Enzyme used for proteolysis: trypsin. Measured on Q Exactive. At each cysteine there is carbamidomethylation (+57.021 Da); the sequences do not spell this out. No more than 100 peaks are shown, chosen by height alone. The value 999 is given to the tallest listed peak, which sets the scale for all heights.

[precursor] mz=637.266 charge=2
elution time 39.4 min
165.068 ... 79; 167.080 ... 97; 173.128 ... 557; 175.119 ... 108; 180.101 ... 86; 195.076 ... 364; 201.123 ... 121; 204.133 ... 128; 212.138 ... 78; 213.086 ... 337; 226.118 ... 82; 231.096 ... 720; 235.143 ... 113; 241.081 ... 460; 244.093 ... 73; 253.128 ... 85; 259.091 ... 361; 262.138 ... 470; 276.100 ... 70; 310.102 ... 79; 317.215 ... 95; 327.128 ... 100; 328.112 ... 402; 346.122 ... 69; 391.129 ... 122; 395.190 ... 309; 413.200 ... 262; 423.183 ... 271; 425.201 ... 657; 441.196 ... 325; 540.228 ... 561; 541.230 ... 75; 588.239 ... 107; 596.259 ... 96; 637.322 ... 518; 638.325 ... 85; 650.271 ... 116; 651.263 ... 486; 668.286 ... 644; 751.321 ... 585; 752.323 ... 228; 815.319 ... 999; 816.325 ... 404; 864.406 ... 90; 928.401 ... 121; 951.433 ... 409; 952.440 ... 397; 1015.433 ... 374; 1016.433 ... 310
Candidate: EESLM(ox)QDYDK (almost certain, 99%)
PTMs: oxidation on M5; Intensity explained: 75%; Observed mass: 1272.517 Da
Assigned peaks: 262.138 (y2), 425.201 (y3), 540.228 (y4), 668.286 (y5), 815.319 (y6), 928.401 (y7), 1015.433 (y8), 259.091 (b2), 346.122 (b3), 650.271 (y5-H2O), 651.263 (y5-NH3), 751.321 (y6-CH4SO), 864.406 (y7-CH4SO), 951.433 (y8-CH4SO), 241.081 (b2-H2O), 328.112 (b3-H2O), 441.196 (b4-H2O), 231.096 (a2), 173.128 (int(SL-CO)), 201.123 (int(SL)), 244.093 (int(QD)), 276.100 (int(M(ox)Q)), 391.129 (int(M(ox)QD)), 541.230 (y4 13C), 752.323 (y6-CH4SO 13C), 816.325 (y6 13C), 952.440 (y8-CH4SO 13C), 1016.433 (y8 13C)